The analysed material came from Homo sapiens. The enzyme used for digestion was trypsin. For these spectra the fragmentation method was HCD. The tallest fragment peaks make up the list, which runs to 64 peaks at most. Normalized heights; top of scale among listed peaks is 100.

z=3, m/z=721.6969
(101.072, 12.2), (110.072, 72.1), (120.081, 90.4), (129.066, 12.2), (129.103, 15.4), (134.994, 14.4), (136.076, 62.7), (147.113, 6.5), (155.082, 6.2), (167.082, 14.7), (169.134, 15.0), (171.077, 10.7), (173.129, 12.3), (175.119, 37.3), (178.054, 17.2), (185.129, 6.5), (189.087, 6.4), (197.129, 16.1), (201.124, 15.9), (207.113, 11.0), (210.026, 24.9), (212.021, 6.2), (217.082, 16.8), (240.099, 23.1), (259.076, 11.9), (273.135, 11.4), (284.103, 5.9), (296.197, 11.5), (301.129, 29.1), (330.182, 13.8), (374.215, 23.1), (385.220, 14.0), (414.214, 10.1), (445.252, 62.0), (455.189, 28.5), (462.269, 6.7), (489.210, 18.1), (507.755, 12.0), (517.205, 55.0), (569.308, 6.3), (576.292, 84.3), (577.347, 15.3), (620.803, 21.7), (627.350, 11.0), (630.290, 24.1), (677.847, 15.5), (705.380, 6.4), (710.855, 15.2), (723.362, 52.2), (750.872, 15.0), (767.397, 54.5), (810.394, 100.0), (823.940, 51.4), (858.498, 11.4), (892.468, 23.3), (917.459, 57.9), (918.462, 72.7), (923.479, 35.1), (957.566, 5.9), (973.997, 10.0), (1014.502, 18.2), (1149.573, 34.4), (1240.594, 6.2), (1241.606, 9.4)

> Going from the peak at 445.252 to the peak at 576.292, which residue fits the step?
The gap is 131.040, which matches methionine (M), residue mass 131.040.

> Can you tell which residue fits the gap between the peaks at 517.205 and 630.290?
That is a gap of 113.085, so it matches leucine or isoleucine (L/I) (residue mass 113.084).

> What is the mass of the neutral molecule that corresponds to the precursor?
It comes to 2162.069 Da, via (m/z − 1.00728) × 3.

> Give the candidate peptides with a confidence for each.
TDYHILRDPELSFMAAQR
Chance of being right: 99%

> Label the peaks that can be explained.
101.072 (immonium Q), 110.072 (immonium H), 120.081 (immonium F), 136.076 (immonium Y), 173.129 (int LS-CO), 175.119 (y1), 189.087 (a2), 201.124 (int LS), 217.082 (b2), 273.135 (int YH-CO), 301.129 (int YH), 374.215 (y3), 385.220 (int LRD), 414.214 (int YHI), 445.252 (y4), 489.210 (a4), 507.755 (b8 2+), 517.205 (b4), 576.292 (y5), 620.803 (b10 2+), 630.290 (b5), 710.855 (y12 2+), 723.362 (y6), 767.397 (y13 2+), 810.394 (y7), 823.940 (y14 2+), 892.468 (y15 2+), 923.479 (y8), 973.997 (y16 2+), 1014.502 (b8), 1149.573 (y10), 1240.594 (b10), 1241.606 (b10 isotope)

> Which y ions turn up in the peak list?
y1, y3, y4, y5, y6, y7, y8, y10, y12, y13, y14, y15 and y16.

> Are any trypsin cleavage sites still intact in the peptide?
Total missed: 1 (after R7).

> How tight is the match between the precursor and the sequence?
m/z calculated: 721.6932. Resulting error: +5.1 ppm.